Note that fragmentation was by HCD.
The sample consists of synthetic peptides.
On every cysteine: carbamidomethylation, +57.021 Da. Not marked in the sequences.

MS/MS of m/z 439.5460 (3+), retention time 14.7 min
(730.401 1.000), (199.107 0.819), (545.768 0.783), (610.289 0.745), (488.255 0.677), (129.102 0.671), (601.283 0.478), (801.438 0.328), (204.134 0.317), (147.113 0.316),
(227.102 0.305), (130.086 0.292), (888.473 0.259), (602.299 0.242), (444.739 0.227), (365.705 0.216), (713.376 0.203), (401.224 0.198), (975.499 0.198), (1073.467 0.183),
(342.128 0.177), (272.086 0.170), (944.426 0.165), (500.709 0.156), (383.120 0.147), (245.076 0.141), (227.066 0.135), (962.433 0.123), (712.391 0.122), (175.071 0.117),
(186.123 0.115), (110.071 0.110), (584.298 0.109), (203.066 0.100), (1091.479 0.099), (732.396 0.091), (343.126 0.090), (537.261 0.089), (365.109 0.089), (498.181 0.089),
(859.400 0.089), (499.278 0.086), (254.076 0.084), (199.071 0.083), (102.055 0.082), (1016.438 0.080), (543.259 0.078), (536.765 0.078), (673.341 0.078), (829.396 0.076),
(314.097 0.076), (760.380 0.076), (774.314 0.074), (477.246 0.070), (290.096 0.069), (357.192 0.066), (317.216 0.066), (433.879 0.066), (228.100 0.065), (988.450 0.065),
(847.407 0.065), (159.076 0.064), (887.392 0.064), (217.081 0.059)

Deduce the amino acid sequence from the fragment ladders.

The neutral mass of the precursor (m/z 439.5460, 3+) is 1315.616 Da.

y ions read from the C-terminal end; the starting point is water plus a proton (19.018):
y1 147.113: +128.095 = K
y2 204.134: +57.021 = G
y3 317.216: +113.082 = L/I
y4 477.246: +160.030 = C(+57.02)
y6 730.401: +253.155 = a gap, perhaps P + R
y7 801.438: +71.037 = A
y8 888.473: +87.035 = S
y9 975.499: +87.026 = S
From: last y ion; to: whole peptide (MH+); difference: 341.12 = a gap of unknown composition

Starting from a proton (1.007), the b series reads from the N-terminus:
b2 227.102: +226.095 = a gap, perhaps E + P
b3 342.128: +115.026 = D

These singly charged ions give only part of the sequence: {226.095}DSSA{253.155}CLGK. L stands for leucine or isoleucine, which have the same mass.

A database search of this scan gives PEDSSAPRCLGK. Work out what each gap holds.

226.095: PE, 226.095 by calculation
253.155: PR, 253.154 by calculation
The peptide's calculated mass is 1315.619 Da.

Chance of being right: 99%
Peaks accounted for:
| m/z | ion |
|---|---|
| 102.055 | imm. E |
| 129.102 | y1-H2O+ |
| 130.086 | y1-NH3+ |
| 147.113 | y1+ |
| 159.076 | internal SA |
| 175.071 | internal SS |
| 186.123 | y2-H2O+ |
| 199.107 | a2+ |
| 203.066 | internal DS |
| 204.134 | y2+ |
| 217.081 | internal ED-CO |
| 227.066 | internal ED-H2O |
| 227.102 | b2+ |
| 245.076 | internal ED |
| 272.086 | internal DSS-H2O |
| 290.096 | internal DSS |
| 317.216 | y3+ |
| 342.128 | b3+ |
| 357.192 | y6-NH3++ |
| 365.705 | y6++ |
| 401.224 | y7++ |
| 444.739 | y8++ |
| 477.246 | y4+ |
| 488.255 | y9++ |
| 498.181 | b5-H2O+ |
| 500.709 | b9++ |
| 536.765 | y10-H2O++ |
| 537.261 | y10-NH3++ |
| 545.768 | y10++ |
| 584.298 | internal PRCLG |
| 601.283 | y11-H2O++ |
| 610.289 | y11++ |
| 713.376 | y6-NH3+ |
| 730.401 | y6+ |
| 801.438 | y7+ |
| 888.473 | y8+ |
| 975.499 | y9+ |